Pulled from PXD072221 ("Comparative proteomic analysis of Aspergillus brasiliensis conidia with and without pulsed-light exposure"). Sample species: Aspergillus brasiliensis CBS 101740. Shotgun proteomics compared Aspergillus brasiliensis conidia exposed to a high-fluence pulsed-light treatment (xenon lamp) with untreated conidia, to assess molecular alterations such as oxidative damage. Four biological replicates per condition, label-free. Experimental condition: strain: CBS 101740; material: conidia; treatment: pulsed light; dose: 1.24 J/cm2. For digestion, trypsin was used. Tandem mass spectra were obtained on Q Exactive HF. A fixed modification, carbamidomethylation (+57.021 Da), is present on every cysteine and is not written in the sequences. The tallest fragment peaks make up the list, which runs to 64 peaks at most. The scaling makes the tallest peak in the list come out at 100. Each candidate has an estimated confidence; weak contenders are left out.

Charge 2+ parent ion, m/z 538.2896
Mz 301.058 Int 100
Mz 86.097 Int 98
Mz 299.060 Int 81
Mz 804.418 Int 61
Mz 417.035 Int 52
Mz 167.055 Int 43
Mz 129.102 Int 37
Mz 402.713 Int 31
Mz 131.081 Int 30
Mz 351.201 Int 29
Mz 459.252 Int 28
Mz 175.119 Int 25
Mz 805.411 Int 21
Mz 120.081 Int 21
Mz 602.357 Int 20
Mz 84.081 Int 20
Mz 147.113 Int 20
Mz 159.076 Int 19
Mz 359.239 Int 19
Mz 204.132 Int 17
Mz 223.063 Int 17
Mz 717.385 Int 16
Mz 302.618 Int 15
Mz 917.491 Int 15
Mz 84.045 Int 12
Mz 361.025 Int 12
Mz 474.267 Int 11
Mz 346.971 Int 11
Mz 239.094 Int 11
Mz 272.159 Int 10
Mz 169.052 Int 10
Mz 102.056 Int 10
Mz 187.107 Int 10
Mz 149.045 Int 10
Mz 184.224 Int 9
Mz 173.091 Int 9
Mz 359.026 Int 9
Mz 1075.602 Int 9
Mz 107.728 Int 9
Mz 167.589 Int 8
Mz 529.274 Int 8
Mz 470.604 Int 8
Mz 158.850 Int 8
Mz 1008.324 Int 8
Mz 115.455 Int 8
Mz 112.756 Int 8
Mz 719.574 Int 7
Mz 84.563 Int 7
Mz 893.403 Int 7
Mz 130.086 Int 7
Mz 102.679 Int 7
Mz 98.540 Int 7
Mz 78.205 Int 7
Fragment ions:
mz,ion
175.119,y1
359.239,y3
474.267,y4
602.357,y5
717.385,y6
804.418,y7
402.713,y7++
917.491,y8
459.252,y8++
159.076,b2
272.159,b3
131.081,a2
84.081,imm. K-NH3
86.097,imm. L/I
Assignment: SAISDKDLAR
Estimated probability: 99%
Mods: none | Formula: C44H78N14O17 | Error: -2.1 ppm | Explained intensity: 37% | Backbone bonds with an ion: 7 of 9 | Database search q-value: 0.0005 | From protein: Alanine--tRNA ligase (ALA1, A0A1L9UII1) | Precursor neutral mass: 1074.565 Da | Order not fixed by the main ion series: S1-A2, L8-A9